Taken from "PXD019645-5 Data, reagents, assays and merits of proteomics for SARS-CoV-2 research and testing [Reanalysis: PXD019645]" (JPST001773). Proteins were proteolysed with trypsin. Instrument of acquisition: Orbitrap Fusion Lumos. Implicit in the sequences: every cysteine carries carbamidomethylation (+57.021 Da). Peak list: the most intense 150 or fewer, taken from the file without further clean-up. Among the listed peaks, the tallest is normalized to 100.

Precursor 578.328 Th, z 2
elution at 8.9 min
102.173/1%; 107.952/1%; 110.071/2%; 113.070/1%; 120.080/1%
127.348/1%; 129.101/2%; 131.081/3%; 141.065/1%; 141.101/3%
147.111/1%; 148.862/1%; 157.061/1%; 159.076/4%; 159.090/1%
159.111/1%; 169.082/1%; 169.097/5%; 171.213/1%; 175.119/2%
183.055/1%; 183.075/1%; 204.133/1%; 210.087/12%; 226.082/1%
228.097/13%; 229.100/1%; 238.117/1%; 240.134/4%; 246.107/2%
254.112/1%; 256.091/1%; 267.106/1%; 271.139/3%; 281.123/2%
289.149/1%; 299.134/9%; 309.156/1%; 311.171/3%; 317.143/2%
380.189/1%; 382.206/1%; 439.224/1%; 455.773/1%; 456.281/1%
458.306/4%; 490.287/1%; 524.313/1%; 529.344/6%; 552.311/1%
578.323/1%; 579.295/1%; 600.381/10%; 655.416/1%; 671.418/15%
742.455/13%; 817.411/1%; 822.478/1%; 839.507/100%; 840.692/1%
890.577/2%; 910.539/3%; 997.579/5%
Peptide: ASSAPAAAAGLLR
Certainty: secure
Modified residues: none
Monoisotopic mass: 1154.6408 Da
Bond coverage: 9 of 12
Neutral mass: 1154.641 Da
Residues whose order the peaks leave open: A1-S2, G10-L12
Matched peaks:
131.08 a2
141.07 b2-18
141.10 AP-28 internal
159.08 b2
169.10 AP internal
175.12 y1
228.10 b3-18
229.10 b3-18 isotope
240.13 APA internal
246.11 b3
271.14 AAAG internal
289.15 a4
299.13 b4-18
311.17 APAA internal
317.14 b4
382.21 PAAAA internal
455.77 y10^2
458.31 y4
490.29 y11-18^2
529.34 y5
578.32 precursor^2
600.38 y6
671.42 y7
742.46 y8
822.48 y9-17
839.51 y9
910.54 y10
997.58 y11